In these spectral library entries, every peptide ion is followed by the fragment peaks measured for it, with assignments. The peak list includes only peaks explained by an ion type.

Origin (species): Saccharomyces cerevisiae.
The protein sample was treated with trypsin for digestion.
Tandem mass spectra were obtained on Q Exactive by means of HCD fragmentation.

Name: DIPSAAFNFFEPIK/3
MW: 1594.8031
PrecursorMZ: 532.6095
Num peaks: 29
120.08 53 imm(F)
129.10 5 y1-H2O
130.09 9 y1-NH3
147.11 18 y1
157.10 9 int PS-CO
167.08 9 int PS-H2O
183.15 12 int IP-CO
185.09 8 int PS
201.12 100 a2
211.14 5 int IP
229.12 12 b2
234.12 2 int FN-CO
238.12 16 int PSA-H2O
249.12 2 int FE-CO
256.13 18 int PSA
260.19 8 y2
262.12 3 int FN
277.12 2 int FE
327.16 21 int PSAA
357.25 45 y3
468.28 11 y4-H2O
486.29 9 y4
588.28 4 int PSAAFN
633.36 21 y5
780.42 9 y6
894.47 8 y7
1041.54 8 y8
1183.61 4 y10
1270.64 3 y11
Assignment confidence: 99%